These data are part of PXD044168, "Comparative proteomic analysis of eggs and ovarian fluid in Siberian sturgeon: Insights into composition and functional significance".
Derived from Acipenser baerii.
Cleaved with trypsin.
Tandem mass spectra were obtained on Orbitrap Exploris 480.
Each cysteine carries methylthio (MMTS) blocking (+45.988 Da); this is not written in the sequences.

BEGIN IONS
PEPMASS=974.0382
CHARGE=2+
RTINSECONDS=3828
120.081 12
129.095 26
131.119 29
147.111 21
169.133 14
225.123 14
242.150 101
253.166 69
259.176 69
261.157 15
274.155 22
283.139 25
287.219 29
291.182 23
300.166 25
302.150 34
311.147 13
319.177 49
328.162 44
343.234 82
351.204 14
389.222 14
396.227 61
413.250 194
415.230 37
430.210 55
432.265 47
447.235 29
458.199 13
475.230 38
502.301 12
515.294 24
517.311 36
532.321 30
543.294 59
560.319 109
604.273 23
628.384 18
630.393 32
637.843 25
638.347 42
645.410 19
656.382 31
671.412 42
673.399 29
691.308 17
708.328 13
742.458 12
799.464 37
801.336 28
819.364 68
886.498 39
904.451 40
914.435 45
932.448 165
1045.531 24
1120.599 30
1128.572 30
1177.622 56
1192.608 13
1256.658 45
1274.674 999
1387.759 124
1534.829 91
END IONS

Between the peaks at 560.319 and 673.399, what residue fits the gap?
That is a gap of 113.080, so it matches leucine or isoleucine (L/I) (residue mass 113.084).

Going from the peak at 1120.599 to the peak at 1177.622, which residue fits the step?
Between the peaks lies a gap of 57.023, matching glycine (G), for which the residue mass is 57.021.

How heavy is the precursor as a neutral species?
Taking the proton mass 1.00728 off the m/z and then multiplying by 2 gives 1946.062 Da.

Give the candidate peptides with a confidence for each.
IQK[Carbamyl]FLPGFSSGASQLPVK 0.90

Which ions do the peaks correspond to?
120.08 [immonium F] | 147.11 [y1] | 225.12 [b2-NH3] | 242.15 [b2] | 261.16 [internal FL] | 291.18 [internal K[Carbamyl]F-CO] | 300.17 [internal QK[Carbamyl]] | 302.15 [internal PGF] | 319.18 [internal K[Carbamyl]F] | 343.23 [y3] | 396.23 [b3-NH3] | 413.25 [b3] | 447.24 [internal QK[Carbamyl]F] | 532.32 [a4] | 543.29 [b4-NH3] | 560.32 [b4] | 637.84 [y13^2] | 645.41 [a5] | 656.38 [b5-NH3] | 671.41 [y6] | 673.40 [b5] | 799.46 [y8] | 886.50 [y9] | 1120.60 [y11] | 1177.62 [y12] | 1256.66 [y13-H2O] | 1274.67 [y13] | 1387.76 [y14] | 1534.83 [y15]

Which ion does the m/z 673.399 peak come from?
That peak, m/z 673.399, is b5: the first 5 residues (IQKFL), charge 1+.

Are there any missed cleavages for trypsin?
Missed cleavages: none.

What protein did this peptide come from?
Guanylate cyclase (EOD39_8564, A0A662YZ26, Acipenser ruthenus), residues 1784 to 1801 (other genes whose proteins hold it: 2).